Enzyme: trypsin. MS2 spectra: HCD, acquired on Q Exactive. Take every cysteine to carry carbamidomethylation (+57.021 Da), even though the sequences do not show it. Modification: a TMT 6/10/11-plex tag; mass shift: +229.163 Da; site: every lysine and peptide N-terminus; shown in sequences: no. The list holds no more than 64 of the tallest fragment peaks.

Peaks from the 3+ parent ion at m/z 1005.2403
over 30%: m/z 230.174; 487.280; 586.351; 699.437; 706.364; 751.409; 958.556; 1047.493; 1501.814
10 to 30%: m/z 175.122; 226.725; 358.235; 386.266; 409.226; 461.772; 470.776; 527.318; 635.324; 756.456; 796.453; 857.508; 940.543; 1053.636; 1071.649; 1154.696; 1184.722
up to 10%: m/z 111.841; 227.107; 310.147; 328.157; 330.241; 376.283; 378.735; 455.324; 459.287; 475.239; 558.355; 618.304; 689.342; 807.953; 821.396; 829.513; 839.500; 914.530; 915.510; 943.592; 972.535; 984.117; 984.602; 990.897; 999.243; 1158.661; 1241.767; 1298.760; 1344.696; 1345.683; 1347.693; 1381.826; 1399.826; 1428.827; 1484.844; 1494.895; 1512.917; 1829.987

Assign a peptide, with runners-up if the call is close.
QEVLGTTIIGGTIPKPEDAPESFR
Assignment confidence: almost certain, 99%

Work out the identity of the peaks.
706.364 y6+, 751.409 y11++, 230.174 whole tag, 1501.814 y11+, 586.351 b3+, 487.280 b2+, 1047.493 y9+, 699.437 b4+, 958.556 b7+, 796.453 int PKPED, 1071.649 b8+, 940.543 b7-H2O+, 756.456 b5+, 358.235 b1+, 409.226 y3+, 857.508 b6+, 1184.722 b9+, 175.122 y1+, 1053.636 b8-H2O+, 1154.696 b18++, 635.324 y5+, 807.953 y12++, 821.396 y7+, 984.602 b15++ M+1, 455.324 int PK, 1829.987 y15+, 915.510 y15++, 558.355 a3+, 1399.826 b12+, 839.500 b6-H2O+, 459.287 a2+, 984.117 b15++, 330.241 a1+, 999.243 parent-H2O+++, 227.107 int PE, 1241.767 b10+, 1381.826 b12-H2O+, 829.513 a6+, 1494.895 b13-H2O+, 1512.917 b13+, 618.304 y5-NH3+, 1298.760 b11+, 689.342 y6-NH3+